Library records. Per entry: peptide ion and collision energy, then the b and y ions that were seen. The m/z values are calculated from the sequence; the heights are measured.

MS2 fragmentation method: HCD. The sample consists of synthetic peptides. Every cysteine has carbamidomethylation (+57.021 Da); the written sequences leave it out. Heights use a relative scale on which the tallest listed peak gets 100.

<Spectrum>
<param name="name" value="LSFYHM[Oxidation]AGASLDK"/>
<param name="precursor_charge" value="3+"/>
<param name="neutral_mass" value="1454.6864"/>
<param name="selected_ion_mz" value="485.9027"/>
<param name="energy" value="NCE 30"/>
<mzs>671.808 628.292 473.227 554.758 147.113 201.123 661.352 808.387 262.140 590.314 945.446 462.256 533.293 375.224 1108.509 404.697</mzs>
<intensities>100 51 48 38 30 27 22 20 19 13 10 9 5 4 3 2</intensities>
<annotation>"y12++" "y11++" "y9++" "y10++" "y1" "b2" "y7" "y8" "y2" "y6" "y9" "y4" "y5" "y3" "y10" "y8++"</annotation>
</Spectrum>

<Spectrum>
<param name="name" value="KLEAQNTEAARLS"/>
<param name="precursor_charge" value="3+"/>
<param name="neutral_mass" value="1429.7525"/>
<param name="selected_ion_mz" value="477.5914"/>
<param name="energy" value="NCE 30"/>
<mzs>517.309 646.352 446.272 570.325 684.367 393.211 442.266 371.229 747.400 785.415 375.235 242.186 106.050 342.687 285.666 259.158 861.442 606.820 914.458 219.134 374.203 663.362 457.733 431.225 323.680</mzs>
<intensities>100 45 32 16 15 13 9 9 8 7 6 5 5 4 3 3 2 2 2 2 2 1 1 1 1</intensities>
<annotation>"y5" "y6" "y4" "b5" "b6" "b7++" "b4" "b3" "y7" "b7" "y3" "b2" "y1" "b6++" "b5++" "y5++" "y8" "b11++" "b8" "y2" "y7++" "b12++" "b8++" "y8++" "y6++"</annotation>
</Spectrum>

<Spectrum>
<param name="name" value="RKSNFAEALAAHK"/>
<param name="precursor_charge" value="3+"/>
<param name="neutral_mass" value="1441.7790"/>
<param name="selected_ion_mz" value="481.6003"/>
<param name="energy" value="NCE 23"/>
<mzs>452.735 426.246 739.410 610.367 417.217 352.696 147.113 539.330 509.277 284.172 810.447 355.209 580.315 305.687 633.347 704.384 544.796 317.177 370.208 479.261 486.278 833.426</mzs>
<intensities>100 96 95 91 83 82 80 70 40 23 23 23 23 21 20 20 20 18 18 17 12 10</intensities>
<annotation>"b8++" "y4" "y7" "y6" "b7++" "b6++" "y1" "y5" "b9++" "y2" "y8" "y3" "b11++" "y6++" "b5" "b6" "b10++" "b5++" "y7++" "y9++" "b4" "b7"</annotation>
</Spectrum>

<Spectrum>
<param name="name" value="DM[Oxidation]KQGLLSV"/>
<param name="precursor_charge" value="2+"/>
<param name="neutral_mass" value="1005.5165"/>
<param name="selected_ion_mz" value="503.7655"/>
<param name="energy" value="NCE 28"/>
<mzs>205.118 802.413 689.329 744.461 118.086 263.070 445.226 889.445 318.202 519.223 345.168 576.245 401.710 391.165</mzs>
<intensities>100 26 25 19 19 10 10 7 7 6 5 4 4 3</intensities>
<annotation>"y2" "b7" "b6" "y7" "y1" "b2" "b8++" "b8" "y3" "b4" "b6++" "b5" "b7++" "b3"</annotation>
</Spectrum>

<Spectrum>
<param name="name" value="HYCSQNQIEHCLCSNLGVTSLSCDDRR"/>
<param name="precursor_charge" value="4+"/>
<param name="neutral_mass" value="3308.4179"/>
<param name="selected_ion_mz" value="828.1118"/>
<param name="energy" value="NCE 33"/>
<mzs>301.130 1006.951 1075.480 926.936 870.394 166.114 175.119 1140.002 331.220 1003.773 717.323 790.378 950.429 1160.479 1196.544 676.251 555.254 459.680 1031.436 633.299 746.862 395.650 1425.140 1051.435 785.830 921.418 921.421 689.841 446.247 223.627 1317.594 966.383 649.273 1058.127 548.192 461.160 1008.453 865.845 682.286</mzs>
<intensities>100 96 83 71 67 67 63 57 51 40 39 38 32 30 24 22 20 17 17 17 17 16 15 14 13 13 13 13 13 13 13 12 12 12 11 11 10 10 9</intensities>
<annotation>"b2" "y17++" "y18++" "y16++" "y15++" "y2++" "y1" "y19++" "y2" "y25+++" "y18+++" "y14++" "y24+++" "b9" "y20++" "b5" "y9++" "b7++" "b8" "y11++" "y13++" "b6++" "y24++" "b17++" "b12++" "y23+++" "y7" "y12++" "y3" "y3++" "y22++" "b15++" "b10++" "y26+++" "b4" "b3" "y8" "b13++" "b16+++"</annotation>
</Spectrum>

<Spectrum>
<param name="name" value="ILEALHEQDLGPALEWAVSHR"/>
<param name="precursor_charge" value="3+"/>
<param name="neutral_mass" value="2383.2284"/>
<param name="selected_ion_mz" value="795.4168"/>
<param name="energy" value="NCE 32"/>
<mzs>755.395 884.437 569.315 1219.632 498.278 399.210 1049.526 997.521 583.309 227.175 1162.610 175.119 1068.558 1222.633 1165.611 922.956 499.264 658.846 611.820 694.364 378.201 1387.722 427.255 1079.537 806.441 610.320 677.398 525.267 934.499 908.467 356.218 1629.848 312.178 1015.016 1136.079 854.426 339.203 1335.717 815.428 442.722 750.906 789.905</mzs>
<intensities>100 80 70 62 44 41 39 38 37 34 29 26 23 22 21 20 19 18 18 14 14 13 12 12 11 10 10 9 9 8 7 7 6 6 5 5 5 4 4 3 3 3</intensities>
<annotation>"y6" "y7" "y5" "b11" "y4" "y3" "b9" "y8" "y10++" "b2" "b10" "y1" "y9" "y11" "y10" "y16++" "y8++" "b12++" "y11++" "b13++" "y6++" "b13" "b4" "y19++" "b7" "b11++" "b6" "b9++" "b8" "b16++" "b3" "b15" "y2" "y18++" "y20++" "y15++" "b6++" "y12" "b15++" "y7++" "b14++" "y14++"</annotation>
</Spectrum>

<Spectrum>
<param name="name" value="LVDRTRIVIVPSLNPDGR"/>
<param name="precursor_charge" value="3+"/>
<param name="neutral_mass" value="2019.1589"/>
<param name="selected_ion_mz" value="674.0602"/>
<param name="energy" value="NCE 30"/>
<mzs>895.020 232.140 855.432 583.374 788.980 175.119 428.220 533.840 444.220 731.959 477.298 371.222 954.500 923.531 758.379 675.417 558.263 347.167 671.347 631.901 213.160</mzs>
<intensities>100 83 32 30 22 18 13 10 8 6 6 6 5 5 5 4 3 3 2 2 1</intensities>
<annotation>"b16++" "y2" "y8" "b10++" "b14++" "y1" "y8++" "b9++" "y4" "b13++" "b8++" "b6++" "y9" "b17++" "y7" "b12++" "y5" "y3" "y6" "b11++" "b2"</annotation>
</Spectrum>

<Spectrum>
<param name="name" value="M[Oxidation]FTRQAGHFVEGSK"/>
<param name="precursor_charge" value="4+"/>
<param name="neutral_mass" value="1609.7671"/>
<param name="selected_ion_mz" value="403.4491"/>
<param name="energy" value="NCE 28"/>
<mzs>420.209 519.277 488.585 439.562 402.206 291.166 147.113 666.346 473.222 234.145 333.676 405.879 808.377 466.235 404.692 546.756 430.717 295.111 689.322 397.862</mzs>
<intensities>100 77 56 55 55 44 41 35 20 15 14 14 12 12 11 7 6 6 5 4</intensities>
<annotation>"y4" "y5" "y13+++" "y12+++" "y7++" "y3" "y1" "y6" "b8++" "y2" "y6++" "y11+++" "b7" "y9++" "b7++" "b9++" "y8++" "b2" "b12++" "b10+++"</annotation>
</Spectrum>

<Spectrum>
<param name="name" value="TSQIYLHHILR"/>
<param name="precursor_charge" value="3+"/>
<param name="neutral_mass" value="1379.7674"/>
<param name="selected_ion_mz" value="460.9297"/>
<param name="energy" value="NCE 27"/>
<mzs>532.822 476.280 640.367 596.851 538.346 189.087 675.405 338.206 394.748 951.552 269.677 401.287 788.489 175.119 288.203 317.146 1064.636 430.230 593.293 490.751 843.436</mzs>
<intensities>100 75 69 56 46 41 36 34 24 21 17 17 15 12 10 6 3 3 1 1 1</intensities>
<annotation>"y8++" "y7++" "y10++" "y9++" "y4" "b2" "y5" "y5++" "y6++" "y7" "y4++" "y3" "y6" "y1" "y2" "b3" "y8" "b4" "b5" "b8++" "b7"</annotation>
</Spectrum>

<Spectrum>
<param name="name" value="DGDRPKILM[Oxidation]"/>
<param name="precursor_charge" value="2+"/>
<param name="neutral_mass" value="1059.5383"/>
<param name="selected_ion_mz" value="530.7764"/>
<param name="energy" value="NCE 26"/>
<mzs>166.053 473.263 895.500 279.137 782.416 448.253 387.239 669.331 444.184 391.711 392.221 617.369 288.083</mzs>
<intensities>100 65 48 45 41 38 28 15 15 11 9 8 3</intensities>
<annotation>"y1" "y8++" "b8" "y2" "b7" "b8++" "y6++" "b6" "b4" "b7++" "y3" "y5" "b3"</annotation>
</Spectrum>

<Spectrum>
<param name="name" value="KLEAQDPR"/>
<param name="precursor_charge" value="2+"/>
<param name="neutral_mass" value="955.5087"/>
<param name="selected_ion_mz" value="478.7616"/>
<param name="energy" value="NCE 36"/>
<mzs>272.172 175.119 685.352 715.337 828.421 586.294 371.229 242.186 442.266 570.325</mzs>
<intensities>100 15 9 6 5 3 2 2 1 1</intensities>
<annotation>"y2" "y1" "b6" "y6" "y7" "y5" "b3" "b2" "b4" "b5"</annotation>
</Spectrum>

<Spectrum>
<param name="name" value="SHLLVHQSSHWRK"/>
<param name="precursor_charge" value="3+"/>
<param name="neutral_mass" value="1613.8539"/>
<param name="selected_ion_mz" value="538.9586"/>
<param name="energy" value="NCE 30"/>
<mzs>695.889 225.098 639.347 533.271 338.182 147.113 582.805 800.416 408.230 451.266 464.741 344.200 928.475</mzs>
<intensities>100 72 48 48 23 18 18 16 11 11 10 9 8</intensities>
<annotation>"y11++" "b2" "y10++" "y8++" "b3" "y1" "y9++" "y6" "b7++" "b4" "y7++" "b6++" "y7"</annotation>
</Spectrum>

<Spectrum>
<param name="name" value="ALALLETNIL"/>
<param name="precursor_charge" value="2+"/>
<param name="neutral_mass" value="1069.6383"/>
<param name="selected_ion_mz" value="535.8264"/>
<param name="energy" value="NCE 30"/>
<mzs>132.102 256.166 185.128 826.467 939.551 369.250 245.186 482.334 611.376</mzs>
<intensities>100 41 39 33 31 28 23 12 9</intensities>
<annotation>"y1" "b3" "b2" "b8" "b9" "b4" "y2" "b5" "b6"</annotation>
</Spectrum>

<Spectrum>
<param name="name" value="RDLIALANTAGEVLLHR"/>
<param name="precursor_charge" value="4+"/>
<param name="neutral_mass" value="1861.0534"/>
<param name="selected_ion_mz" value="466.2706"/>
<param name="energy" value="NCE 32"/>
<mzs>569.341 823.478 498.303 682.425 385.219 538.346 425.262 894.516 637.414 312.178 175.119 447.761 753.462 412.243 272.135 590.825 995.563 766.457 555.307 285.174 319.211 867.505 647.367 682.886 1109.606 249.655 269.677 341.716 213.135 383.732</mzs>
<intensities>100 52 43 41 32 31 26 25 24 20 15 12 12 12 12 8 8 8 5 3 3 3 2 2 2 2 2 2 2 1</intensities>
<annotation>"b5" "y7" "b4" "b6" "b3" "y4" "y3" "y8" "y5" "y2" "y1" "y8++" "b7" "y7++" "b2" "y11++" "y9" "y6" "y10++" "b5++" "y5++" "b8" "y12++" "y13++" "y10" "b4++" "y4++" "b6++" "y3++" "y6++"</annotation>
</Spectrum>